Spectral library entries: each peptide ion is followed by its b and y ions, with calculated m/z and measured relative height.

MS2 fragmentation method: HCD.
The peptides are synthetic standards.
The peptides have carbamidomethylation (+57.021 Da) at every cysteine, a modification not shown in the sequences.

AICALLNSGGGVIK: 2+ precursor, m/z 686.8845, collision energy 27
147.113 | 18 y1,
185.128 | 20 b2,
260.197 | 19 y2,
345.159 | 85 b3,
359.265 | 1 y3,
416.196 | 66 b4,
416.287 | 3 y4,
473.308 | 4 y5,
479.290 | 1 y10(2+),
529.280 | 45 b5,
594.824 | 39 y12(2+),
617.362 | 35 y7,
642.364 | 13 b6,
651.366 | 2 y13(2+),
731.405 | 84 y8,
756.407 | 2 b7,
843.439 | 3 b8,
844.489 | 100 y9,
900.461 | 1 b9,
957.573 | 54 y10,
1014.504 | 1 b11,
1028.610 | 44 y11,
1113.572 | 3 b12,
1188.641 | 33 y12

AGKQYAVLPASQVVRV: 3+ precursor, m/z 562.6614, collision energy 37
118.086 | 7 y1,
129.066 | 2 b2,
257.161 | 9 b3,
274.187 | 9 y2,
310.164 | 3 b6(2+),
373.256 | 11 y3,
379.730 | 2 y7(2+),
385.219 | 7 b4,
428.256 | 26 y8(2+),
472.324 | 11 y4,
484.798 | 2 y9(2+),
548.283 | 8 b5,
600.383 | 11 y5,
619.320 | 24 b6,
687.415 | 44 y6,
718.388 | 30 b7,
758.452 | 40 y7,
831.472 | 7 b8,
855.505 | 100 y8,
968.589 | 3 y9

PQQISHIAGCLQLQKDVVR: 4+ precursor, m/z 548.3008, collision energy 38
175.119 | 79 y1,
226.119 | 85 b2,
274.187 | 20 y2,
308.692 | 8 y5(2+),
346.180 | 72 b6(2+),
354.177 | 51 b3,
373.256 | 81 y3,
402.722 | 12 b7(2+),
429.264 | 8 y7(2+),
438.240 | 17 b8(2+),
466.751 | 20 b9(2+),
467.261 | 40 b4,
488.283 | 96 y4,
546.303 | 8 y14(3+),
546.766 | 48 b10(2+),
549.835 | 9 y9(2+),
554.293 | 29 b5,
575.314 | 7 y15(3+),
603.308 | 12 b11(2+),
616.378 | 97 y5,
629.850 | 14 y10(2+),
658.361 | 52 y11(2+),
667.338 | 9 b12(2+),
691.352 | 63 b6,
693.880 | 79 y12(2+),
698.381 | 7 y18(3+),
744.436 | 100 y6,
750.422 | 26 y13(2+),
804.436 | 15 b7,
857.520 | 95 y7,
909.470 | 6 b16(2+),
985.579 | 43 y8,
1092.526 | 11 b10,
1098.663 | 16 y9,
1315.715 | 10 y11,
1386.752 | 7 y12

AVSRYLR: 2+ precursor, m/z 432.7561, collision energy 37
171.113 | 31 b2,
175.119 | 100 y1,
258.145 | 2 b3,
288.203 | 16 y2,
304.187 | 2 y4(2+),
347.703 | 9 y5(2+),
397.238 | 7 y6(2+),
414.246 | 26 b4,
451.266 | 30 y3,
577.309 | 14 b5,
690.393 | 11 b6,
694.399 | 4 y5

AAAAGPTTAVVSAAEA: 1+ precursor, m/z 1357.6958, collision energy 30
214.119 | 7 b3,
285.156 | 10 b4,
342.177 | 20 b5,
439.230 | 15 b6,
448.204 | 3 y5,
540.278 | 16 b7,
547.272 | 4 y6,
641.325 | 73 b8,
712.362 | 83 b9,
811.431 | 100 b10,
910.499 | 37 b11,
997.531 | 23 b12,
1016.526 | 4 y11,
1068.568 | 8 b13,
1139.605 | 9 b14

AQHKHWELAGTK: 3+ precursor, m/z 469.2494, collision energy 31
147.113 | 95 y1,
200.103 | 35 b2,
248.160 | 24 y2,
301.662 | 7 b5(2+),
305.182 | 48 y3,
337.162 | 33 b3,
394.701 | 26 b6(2+),
402.716 | 10 y7(2+),
459.222 | 29 b7(2+),
465.257 | 9 b4,
471.246 | 53 y8(2+),
489.303 | 60 y5,
515.765 | 38 b8(2+),
535.293 | 31 y9(2+),
551.283 | 39 b9(2+),
579.794 | 28 b10(2+),
603.823 | 100 y10(2+),
618.346 | 62 y6,
630.318 | 12 b11(2+),
804.425 | 48 y7,
941.484 | 55 y8,
1069.579 | 7 y9

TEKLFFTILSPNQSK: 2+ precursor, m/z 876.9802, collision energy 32
147.113 | 6 y1,
231.098 | 11 b2,
234.145 | 10 y2,
359.193 | 19 b3,
362.203 | 11 y3,
472.277 | 57 b4,
476.246 | 8 y4,
573.299 | 100 y5,
619.345 | 24 b5,
660.331 | 68 y6,
761.935 | 10 y13(2+),
766.413 | 11 b6,
773.415 | 40 y7,
867.461 | 6 b7,
886.499 | 22 y8,
980.545 | 5 b8,
987.547 | 36 y9,
1093.629 | 4 b9,
1134.615 | 43 y10,
1180.661 | 3 b10,
1281.684 | 43 y11,
1394.768 | 15 y12,
1522.863 | 1 y13

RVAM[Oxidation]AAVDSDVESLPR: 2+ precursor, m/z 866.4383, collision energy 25
175.119 | 9 y1,
272.172 | 14 y2,
472.288 | 47 y4,
700.399 | 100 y6,
715.392 | 5 b7,
815.426 | 6 y7,
830.419 | 99 b8,
902.458 | 98 y8,
1032.478 | 59 b10,
1131.546 | 6 b11,
1260.589 | 26 b12,
1460.705 | 13 b14

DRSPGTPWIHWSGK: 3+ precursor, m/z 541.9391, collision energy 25
147.113 | 4 y1,
204.134 | 3 y2,
257.124 | 1 b5(2+),
272.135 | 2 b2,
291.166 | 6 y3,
307.656 | 15 y5(2+),
356.175 | 18 b7(2+),
359.167 | 3 b3,
364.198 | 12 y6(2+),
449.214 | 10 b8(2+),
457.238 | 1 y7(2+),
477.246 | 21 y4,
505.756 | 100 b9(2+),
505.764 | 100 y8(2+),
513.242 | 13 b5,
556.288 | 2 y9(2+),
574.286 | 20 b10(2+),
614.289 | 95 b6,
614.305 | 95 y5,
633.325 | 2 y11(2+),
667.325 | 5 b11(2+),
676.841 | 2 y12(2+),
710.841 | 5 b12(2+),
711.342 | 4 b7,
727.389 | 27 y6,
739.352 | 9 b13(2+),
754.891 | 1 y13(2+),
897.421 | 20 b8,
913.468 | 13 y7,
1010.505 | 22 b9,
1010.521 | 22 y8,
1147.564 | 1 b10